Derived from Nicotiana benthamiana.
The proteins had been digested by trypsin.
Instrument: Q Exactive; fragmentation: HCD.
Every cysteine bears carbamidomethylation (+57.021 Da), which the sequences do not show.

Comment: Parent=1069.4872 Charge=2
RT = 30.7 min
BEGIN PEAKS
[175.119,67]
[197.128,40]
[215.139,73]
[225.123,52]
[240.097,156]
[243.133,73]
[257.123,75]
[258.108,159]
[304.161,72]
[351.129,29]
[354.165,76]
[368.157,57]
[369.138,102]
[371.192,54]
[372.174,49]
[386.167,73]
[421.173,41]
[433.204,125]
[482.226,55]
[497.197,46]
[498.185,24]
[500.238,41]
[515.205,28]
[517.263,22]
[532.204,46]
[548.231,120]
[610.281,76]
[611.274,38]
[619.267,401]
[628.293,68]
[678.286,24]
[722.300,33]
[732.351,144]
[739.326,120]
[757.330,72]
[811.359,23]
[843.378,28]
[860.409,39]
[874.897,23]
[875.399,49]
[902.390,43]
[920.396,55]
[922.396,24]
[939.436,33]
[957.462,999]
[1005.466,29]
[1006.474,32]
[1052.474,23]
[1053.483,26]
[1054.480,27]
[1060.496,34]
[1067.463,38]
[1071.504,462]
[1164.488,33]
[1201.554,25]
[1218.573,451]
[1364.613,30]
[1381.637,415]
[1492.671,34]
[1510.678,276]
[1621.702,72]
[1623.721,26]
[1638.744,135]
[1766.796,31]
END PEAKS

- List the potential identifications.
  1. ELEQQEYFNPQIADEER: 99%

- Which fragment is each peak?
  175.119 is y1, 304.161 is y2, 433.204 is y3, 548.231 is y4, 619.267 is y5, 732.351 is y6, 860.409 is y7, 957.462 is y8, 1071.504 is y9, 1218.573 is y10, 1381.637 is y11, 1510.678 is y12, 1638.744 is y13, 1766.796 is y14, 243.133 is b2, 372.174 is b3, 500.238 is b4, 628.293 is b5, 757.330 is b6, 920.396 is b7, 1067.463 is b8, 843.378 is y7-NH3, 1054.480 is y9-NH3, 1201.554 is y10-NH3, 1364.613 is y11-NH3, 1492.671 is y12-H2O, 1621.702 is y13-NH3, 811.359 is y13-NH3++, 874.897 is y14-H2O++, 225.123 is b2-H2O, 354.165 is b3-H2O, 482.226 is b4-H2O, 610.281 is b5-H2O, 739.326 is b6-H2O, 902.390 is b7-H2O, 1164.488 is b9-NH3, 215.139 is a2, 240.097 is int EQ-H2O, 257.123 is int QQ, 258.108 is int EQ, 368.157 is int EQQ-H2O, 371.192 is int LEQ, 386.167 is int EQQ, 421.173 is int QEY, 515.205 is int EQQE

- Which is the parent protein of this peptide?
  Hsp70-Hsp90 organizing protein 2 (LOC104240660, A0A1U7XSC4, Nicotiana sylvestris), residues 375 to 391 (other genes whose proteins hold it: 2).